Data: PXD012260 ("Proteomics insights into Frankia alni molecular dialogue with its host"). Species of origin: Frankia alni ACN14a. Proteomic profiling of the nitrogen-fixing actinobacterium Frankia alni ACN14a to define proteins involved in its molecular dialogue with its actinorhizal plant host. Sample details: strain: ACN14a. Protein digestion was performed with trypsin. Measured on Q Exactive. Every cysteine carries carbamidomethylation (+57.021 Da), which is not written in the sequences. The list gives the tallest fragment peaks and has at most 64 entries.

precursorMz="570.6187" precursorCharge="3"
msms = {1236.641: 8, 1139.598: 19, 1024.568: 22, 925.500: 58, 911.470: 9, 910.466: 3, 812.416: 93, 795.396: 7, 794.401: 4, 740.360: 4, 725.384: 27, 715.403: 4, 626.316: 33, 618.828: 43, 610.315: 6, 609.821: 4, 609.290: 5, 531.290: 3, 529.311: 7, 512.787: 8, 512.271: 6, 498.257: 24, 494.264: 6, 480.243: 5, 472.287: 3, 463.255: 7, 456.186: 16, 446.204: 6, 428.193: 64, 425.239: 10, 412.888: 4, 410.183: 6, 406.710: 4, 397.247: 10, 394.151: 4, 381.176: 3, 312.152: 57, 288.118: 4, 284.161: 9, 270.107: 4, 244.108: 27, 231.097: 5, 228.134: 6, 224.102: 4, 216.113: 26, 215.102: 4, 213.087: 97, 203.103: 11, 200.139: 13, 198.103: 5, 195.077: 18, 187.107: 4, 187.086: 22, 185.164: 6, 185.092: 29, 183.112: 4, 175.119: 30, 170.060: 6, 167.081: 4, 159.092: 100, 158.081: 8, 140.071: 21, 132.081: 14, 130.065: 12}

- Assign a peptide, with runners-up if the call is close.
  ETGWPDVLSVQWHR
Confidence in the match: 0.99
Competing matches: n/a

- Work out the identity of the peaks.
  159.09: imm(W), 213.09: b2-H2O, 812.42: y6, 925.50: y7, 618.83: y10^2, 626.32: y4, 175.12: y1, 725.38: y5, 244.11: internal GW, 216.11: internal GW-CO, 498.26: y3, 1024.57: y8, 1139.60: y9, 456.19: b4-H2O, 200.14: internal VQ-CO, 203.10: a2, 425.24: internal PDVL, 1236.64: y10, 512.79: y8^2, 463.26: y7^2, 795.40: y6-NH3, 228.13: internal VQ, 512.27: internal PDVLS, 610.32: y10-NH3^2, 231.10: b2, 480.24: y3-H2O, 609.29: y4-NH3, 187.11: internal SV, 270.11: b3-H2O, 406.71: y6^2, 215.10: internal DV, 794.40: y6-H2O, 288.12: b3, 609.82: y10-H2O^2

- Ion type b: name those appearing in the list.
  b2 and b3.

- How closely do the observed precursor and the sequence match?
  The error is +1.2 ppm relative to the theoretical m/z of 570.6180.